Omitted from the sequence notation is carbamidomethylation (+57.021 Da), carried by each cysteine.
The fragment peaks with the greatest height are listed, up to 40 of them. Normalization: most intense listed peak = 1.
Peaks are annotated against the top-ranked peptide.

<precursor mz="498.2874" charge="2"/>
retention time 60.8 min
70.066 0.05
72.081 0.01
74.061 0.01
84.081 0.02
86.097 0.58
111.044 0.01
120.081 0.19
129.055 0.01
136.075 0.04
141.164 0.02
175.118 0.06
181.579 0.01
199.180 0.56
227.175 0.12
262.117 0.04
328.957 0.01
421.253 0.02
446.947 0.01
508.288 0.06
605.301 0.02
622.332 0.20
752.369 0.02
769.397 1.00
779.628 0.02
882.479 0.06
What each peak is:
ion	m/z
Imm-V	72.081
Imm-L/I	86.097
Imm-F	120.081
y1	175.118
a2	199.180
b2	227.175
internal FN	262.117
y3	421.253
y4	508.288
y5-NH3	605.301
y5	622.332
y6-NH3	752.369
y6	769.397
y7	882.479
Peptide candidates: {"LIFNSFVR": "99%"}
Calculated monoisotopic mass: 994.5600 Da
Share of listed intensity explained: 93%
Backbone bonds with an ion: 6 of 7
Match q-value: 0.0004
Species: Paramecium tetraurelia
Order not shown by the fragments: F6-V7

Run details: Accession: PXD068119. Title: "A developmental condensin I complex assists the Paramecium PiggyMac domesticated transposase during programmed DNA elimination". Sample source (organism): Paramecium tetraurelia. The protease here was trypsin. Spectra were acquired on timsTOF Pro 2.